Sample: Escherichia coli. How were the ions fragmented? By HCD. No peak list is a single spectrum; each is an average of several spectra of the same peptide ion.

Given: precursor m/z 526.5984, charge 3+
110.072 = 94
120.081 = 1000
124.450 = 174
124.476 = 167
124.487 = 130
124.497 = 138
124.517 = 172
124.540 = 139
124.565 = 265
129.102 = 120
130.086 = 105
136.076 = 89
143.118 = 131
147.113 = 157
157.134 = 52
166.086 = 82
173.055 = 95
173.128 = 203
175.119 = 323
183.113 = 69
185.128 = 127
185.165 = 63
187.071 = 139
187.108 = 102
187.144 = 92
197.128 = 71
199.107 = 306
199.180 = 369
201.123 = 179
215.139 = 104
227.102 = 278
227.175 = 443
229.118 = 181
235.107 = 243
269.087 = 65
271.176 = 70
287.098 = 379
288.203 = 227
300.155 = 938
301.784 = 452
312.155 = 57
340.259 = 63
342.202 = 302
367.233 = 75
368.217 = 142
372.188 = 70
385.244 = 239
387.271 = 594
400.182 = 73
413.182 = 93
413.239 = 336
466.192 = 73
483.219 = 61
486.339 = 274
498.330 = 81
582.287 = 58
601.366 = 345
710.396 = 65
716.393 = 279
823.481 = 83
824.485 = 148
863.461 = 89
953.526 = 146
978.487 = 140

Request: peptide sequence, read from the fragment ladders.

Precursor m/z = 526.5984, charge = 3+, neutral mass = 1576.773 Da.

The y ladder begins at 19.018 (water plus a proton) and is read from the C-terminus:
y1 175.119: +156.101 = R
y2 288.203: +113.084 = L/I
y3 387.271: +99.068 = V
y4 486.339: +99.068 = V
y5 601.366: +115.027 = D
y6 716.393: +115.027 = D
y7 863.461: +147.068 = F
y8 978.487: +115.026 = D
Last y -> MH+ (whole peptide): 599.29 = a stretch of undetermined residues

b series, reading in from the N-terminus, initial value a proton (1.007):
b2 173.055: +172.048 = possibly D + G (order not shown)
b3 287.098: +114.043 = N
b4 400.182: +113.084 = L/I

Joining the ladders at b 400.182 and y 978.487: 200.12 = possibly L/I + S, or T + V (order not shown)

Putting the steps together: {172.048}NL{200.12}DFDDVVLR. This is not a full sequence. Read L as L or I.

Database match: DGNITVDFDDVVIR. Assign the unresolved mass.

DG weighs 172.048, for the gap of 172.048.
TV weighs 200.116, for the gap of 200.12.
Total: 1576.773 Da calculated, 1576.773 Da from the precursor.

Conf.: confident, 99%
Marked peaks:
120.081: immonium F
387.271: y3
287.098: b3
601.366: y5
175.119: y1
716.393: y6
486.339: y4
288.203: y2
978.487: y8
173.055: b2
863.461: y7
400.182: b4
372.188: a4
271.176: y2-NH3
269.087: b3-H2O
483.219: b5-H2O
582.287: b6-H2O